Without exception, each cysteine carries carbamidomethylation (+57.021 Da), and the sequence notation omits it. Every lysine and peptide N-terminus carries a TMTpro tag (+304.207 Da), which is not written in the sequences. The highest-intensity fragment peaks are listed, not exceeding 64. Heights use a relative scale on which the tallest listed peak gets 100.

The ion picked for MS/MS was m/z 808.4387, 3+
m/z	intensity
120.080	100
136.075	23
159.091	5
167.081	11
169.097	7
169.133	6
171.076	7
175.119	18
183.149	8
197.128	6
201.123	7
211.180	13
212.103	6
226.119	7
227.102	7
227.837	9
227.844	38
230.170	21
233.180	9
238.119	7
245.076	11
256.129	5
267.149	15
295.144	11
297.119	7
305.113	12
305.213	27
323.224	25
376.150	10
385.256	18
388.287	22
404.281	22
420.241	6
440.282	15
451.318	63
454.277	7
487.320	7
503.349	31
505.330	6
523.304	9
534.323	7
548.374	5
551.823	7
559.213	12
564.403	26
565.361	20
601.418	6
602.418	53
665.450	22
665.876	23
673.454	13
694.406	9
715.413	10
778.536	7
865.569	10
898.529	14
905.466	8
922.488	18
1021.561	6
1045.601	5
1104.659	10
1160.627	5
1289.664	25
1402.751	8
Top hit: VVVAE[-18.0106]NFDEIVNNENK
Est. probability: 90%
Elemental formula: C95[13C]14H173N23[15N]4O34 | Monoisotopic mass: 2422.2989 Da | Error: -1.9 ppm | Intensity explained: 46% | Bond coverage: 13 of 15 | Protein: Protein disulfide-isomerase A3 (PDIA3, P30101) | Protein positions: 380-395 | Organism: Homo sapiens | Precursor neutral mass: 2422.294 Da
Marked peaks: immonium F (120.080), y1 (451.318), b3 (602.418), b2 (503.349), tag ion (305.213), b9 (1289.664), b1 (404.281), y2 (565.361), y5 (922.488), b6 (898.529), b4 (673.454), int(DE) (245.076), y3 (694.406), y5-NH3 (905.466), b10 (1402.751), int(AE[-18.0106]N) (297.119), y6 (1021.561), b8 (1160.627), b7 (1045.601)

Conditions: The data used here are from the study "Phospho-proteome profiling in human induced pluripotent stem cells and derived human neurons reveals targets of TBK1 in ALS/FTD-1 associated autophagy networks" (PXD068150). Organism: Homo sapiens. Experimental condition: method: TMTpro 18-plex, Orbitrap HCD MS2. Proteins were digested with trypsin. Fragmentation used: HCD.